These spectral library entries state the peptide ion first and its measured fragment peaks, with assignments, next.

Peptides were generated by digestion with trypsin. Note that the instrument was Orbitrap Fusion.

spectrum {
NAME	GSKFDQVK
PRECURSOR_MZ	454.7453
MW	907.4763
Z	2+
#1 129.102; 100 y1-H2O
#2 636.335; 77 y5
#3 147.112; 34 y1
#4 382.719; 30 y6 2+
#5 489.266; 23 y4
#6 130.086; 19 y1-NH3
#7 445.740; 17 precursor-H2O 2+
#8 391.160; 15 FDQ internal
#9 426.235; 15 y7 2+
#10 374.205; 15 y6-NH3 2+
#11 246.181; 13 y2
#12 764.428; 11 y6
#13 216.134; 11 SK internal
#14 255.145; 10 b3-H2O
#15 357.214; 9 y3-NH3
#16 663.309; 9 b6
#17 535.251; 8 b5
#18 356.229; 8 y3-H2O
#19 420.224; 7 b4
#20 145.060; 7 b2
#21 117.065; 7 a2
#22 437.230; 6
#23 374.245; 6
#24 402.213; 5 b4-H2O
#25 762.376; 5 b7
#26 273.155; 5 b3
#27 618.322; 4 y5-H2O
#28 198.123; 4 SK-H2O internal
#29 101.071; 4 immonium Q
#30 244.092; 4 DQ internal
#31 99.055; 4
#32 173.449; 4
#33 490.226; 4 FDQV internal
#34 646.293; 3
#35 237.134; 3
#36 462.234; 3
#37 745.362; 3
#38 552.277; 3
#39 183.112; 3
#40 417.230; 3 y7-H2O 2+
#41 645.299; 3 b6-H2O
#42 436.734; 3
#43 601.297; 3
#44 517.240; 2 b5-H2O
#45 422.222; 2
#46 446.734; 2
#47 343.161; 2 DQV internal
#48 502.230; 2
#49 200.139; 2 QV-CO internal
#50 210.123; 2
#51 263.102; 2 FD internal
#52 628.275; 2
#53 228.133; 2 QV internal
#54 208.107; 2
#55 228.170; 2 y2-H2O
#56 734.381; 2 a7
#57 367.695; 2
#58 428.221; 2
#59 744.368; 2 b7-H2O
#60 472.235; 2 y4-NH3
#61 493.224; 2
#62 557.746; 2
#63 231.149; 2
#64 120.080; 2 immonium F
}
Estimated confidence: 99%

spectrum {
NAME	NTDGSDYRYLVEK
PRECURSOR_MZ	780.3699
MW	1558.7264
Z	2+
#1 771.860; 100 precursor-NH3 2+
#2 615.311; 76 y10 2+
#3 1284.580; 54 b11
#4 276.155; 48 y2
#5 258.144; 45 y2-H2O
#6 216.097; 38 b2
#7 147.112; 37 y1
#8 771.364; 37 precursor-H2O 2+
#9 970.531; 36 y7
#10 1185.513; 36 b10
#11 1344.635; 33 y11
#12 1414.619; 32 b12 isotope
#13 1413.618; 32 b12
#14 375.223; 26 y3
#15 188.102; 25 a2
#16 1229.611; 24 y10
#17 723.849; 23 y12 2+ isotope
#18 723.348; 23 y12 2+
#19 672.825; 21 y11 2+
#20 173.426; 14
#21 240.134; 13
#22 1072.435; 13 b9
#23 728.342; 12
#24 485.771; 12 y7 2+
#25 1085.558; 11 y8
#26 762.857; 11
#27 763.349; 11
#28 579.265; 10
#29 536.720; 9 b9 2+
#30 1256.591; 9 a11
#31 171.076; 9
#32 593.262; 8 b10 2+
#33 1083.511; 8
#34 909.366; 8 b8
#35 590.203; 8 b6
#36 1267.560; 8 b11-NH3
#37 1157.521; 8 a10
#38 1172.586; 7 y9
#39 1327.609; 7 y11-NH3
#40 954.465; 7
#41 1168.491; 7 b10-NH3
#42 714.845; 7
#43 143.081; 7
#44 651.371; 7 y5
#45 488.309; 6 y4
#46 1198.533; 6
#47 198.087; 6 b2-H2O
#48 1069.497; 6
#49 634.292; 6
#50 331.125; 5 b3
#51 727.867; 5
#52 758.364; 5
#53 807.465; 5 y6
#54 719.336; 5
#55 313.113; 5 b3-H2O
#56 1431.656; 4
#57 642.795; 4 b11 2+
#58 572.194; 4 b6-H2O
#59 528.208; 4 b9-NH3 2+
#60 1326.622; 4 y11-H2O
#61 1170.540; 4
#62 527.715; 4 b9-H2O 2+
#63 1212.599; 4 y10-NH3
#64 199.071; 4 b2-NH3
}
Estimated confidence: 99%

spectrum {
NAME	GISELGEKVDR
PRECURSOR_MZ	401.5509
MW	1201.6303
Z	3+
#1 143.118; 100 a2
#2 516.770; 84 y9 2+
#3 217.082; 69 SE internal
#4 703.372; 62 y6
#5 408.732; 59 y7 2+
#6 345.213; 37
#7 816.456; 34 y7
#8 189.087; 23 SE-CO internal
#9 175.119; 23 y1
#10 352.190; 18 y6 2+
#11 557.365; 18
#12 245.077; 17
#13 517.302; 16
#14 129.102; 15
#15 171.113; 14 b2
#16 458.297; 14
#17 389.214; 13 y3
#18 185.164; 10
#19 464.248; 10 y8-H2O 2+
#20 589.309; 10
#21 646.352; 9 y5
#22 147.113; 8
#23 200.055; 8
#24 171.076; 7
#25 473.253; 7 y8 2+
#26 173.448; 7
#27 688.375; 5
#28 290.146; 5 y2
#29 344.146; 5
#30 357.249; 5
#31 444.244; 5
#32 213.160; 5
#33 136.075; 4
#34 258.145; 4 b3
#35 240.134; 4 b3-H2O
#36 248.160; 4
#37 327.202; 4
#38 130.086; 4
#39 154.050; 4
#40 858.420; 4
#41 215.139; 4
#42 230.150; 4 a3
#43 199.107; 4
#44 330.166; 3 ISE internal
#45 222.626; 3
#46 507.765; 3 y9-H2O 2+
#47 541.223; 3
#48 333.193; 3
#49 489.754; 3
#50 686.350; 3 y6-NH3
#51 199.071; 3 SE-H2O internal
#52 314.674; 3 y5-H2O 2+
#53 545.327; 3
#54 521.765; 3
#55 259.158; 3 y4 2+
#56 159.113; 3
#57 126.055; 2
#58 257.124; 2
#59 644.394; 2
#60 159.076; 2
#61 731.429; 2
#62 387.186; 2 b4
#63 120.080; 2
#64 668.395; 2
}
Estimated confidence: 99%

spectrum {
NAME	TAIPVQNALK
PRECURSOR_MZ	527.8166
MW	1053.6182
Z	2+
#1 769.454; 100 y7
#2 385.232; 47 y7 2+
#3 173.092; 39 b2
#4 145.097; 13 a2
#5 441.774; 9 y8 2+
#6 286.176; 9 b3
#7 573.335; 8 y5
#8 241.154; 7
#9 510.267; 7 PVQNA internal
#10 623.350; 6 PVQNAL internal
#11 672.402; 6 y6
#12 882.537; 6 y8
#13 173.451; 4
#14 197.128; 3 PV internal
#15 169.133; 3 PV-CO internal
#16 474.272; 3
#17 325.187; 3 PVQ internal
#18 129.102; 3 y1-H2O
#19 445.276; 3 y4
#20 147.112; 2 y1
#21 752.431; 2 y7-NH3
#22 439.229; 2 PVQN internal
#23 556.310; 2 y5-NH3
#24 606.323; 2
#25 756.388; 2
#26 493.239; 1
#27 595.358; 1
#28 482.273; 1
#29 318.899; 1
#30 751.442; 1
#31 444.221; 1
#32 874.483; 1
#33 130.086; 1 y1-NH3
#34 437.746; 1
#35 136.076; 1
}
Estimated confidence: 99%